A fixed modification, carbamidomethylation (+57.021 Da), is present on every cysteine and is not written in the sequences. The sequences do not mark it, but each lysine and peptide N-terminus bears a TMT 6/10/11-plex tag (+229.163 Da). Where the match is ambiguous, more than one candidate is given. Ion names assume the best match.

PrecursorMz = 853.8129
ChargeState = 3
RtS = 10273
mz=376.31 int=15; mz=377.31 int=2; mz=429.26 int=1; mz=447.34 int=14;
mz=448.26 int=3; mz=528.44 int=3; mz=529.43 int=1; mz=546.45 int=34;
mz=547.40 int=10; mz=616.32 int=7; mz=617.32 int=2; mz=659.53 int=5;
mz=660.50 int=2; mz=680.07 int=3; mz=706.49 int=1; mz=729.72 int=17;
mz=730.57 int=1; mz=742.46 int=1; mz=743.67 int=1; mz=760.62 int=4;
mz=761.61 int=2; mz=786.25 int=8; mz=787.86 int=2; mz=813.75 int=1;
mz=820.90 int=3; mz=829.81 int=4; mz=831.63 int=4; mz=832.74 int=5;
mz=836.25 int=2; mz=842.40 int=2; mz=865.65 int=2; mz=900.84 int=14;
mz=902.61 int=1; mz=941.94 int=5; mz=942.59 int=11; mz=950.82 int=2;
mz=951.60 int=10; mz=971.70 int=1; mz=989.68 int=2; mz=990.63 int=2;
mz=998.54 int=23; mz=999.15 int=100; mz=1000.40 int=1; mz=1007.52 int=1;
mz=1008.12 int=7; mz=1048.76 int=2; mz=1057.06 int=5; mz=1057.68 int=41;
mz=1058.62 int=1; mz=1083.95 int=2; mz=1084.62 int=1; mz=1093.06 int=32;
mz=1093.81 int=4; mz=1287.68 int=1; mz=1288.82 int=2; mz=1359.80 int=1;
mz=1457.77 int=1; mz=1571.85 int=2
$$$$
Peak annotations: 376.31: y1 +K; 447.34: y2 +A; 546.45: y3 +V; 659.53: y4 +I; 760.62: y5 +T; 831.63: y6 +A; 989.68: y8 +SA; 616.32: b4; 680.07: b11 2+; 1457.77: b12 +V; 729.72: b12 2+; 786.25: b13 2+ +L; 900.84: b16 2+ +SAA; 1093.06: b20 2+; 528.44: y3-H2O; 941.94: b17-H2O 2+; 998.54: b18-H2O 2+; 377.31: y1 13C; 448.26: y2 13C; 529.43: y3-H2O 13C; 547.40: y3 13C; 617.32: b4 13C; 660.50: y4 13C; 761.61: y5 13C
Interpretation: SLGEPGCTQAQVLSAATIVAK, probability 99%
Theoretical neutral mass: 2558.4144 Da | Cleavages seen: 10 of 20 | Protein match: Talin-1 (TLN1, Q9Y490) | Location: 1480-1500 | Protein's organism: Homo sapiens | Precursor neutral mass: 2558.417 Da | Termini: one end was not made by the enzyme

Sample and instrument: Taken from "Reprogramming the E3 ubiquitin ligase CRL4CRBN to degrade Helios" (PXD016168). Taxonomy: Homo sapiens. Sample conditions: run type: fraction series; strain: Jurkat; material: cells; health: T-cell acute lymphoblastic leukemia cell line; time: 4 hours; tmt channels: vehicle (DMSO) x3, ALV1 1 µM, ALV2 1 µM; fraction: 14. Protease used: trypsin. Run on Orbitrap Fusion Lumos, fragmented with CID. Fragment tolerance: 0.5 m/z.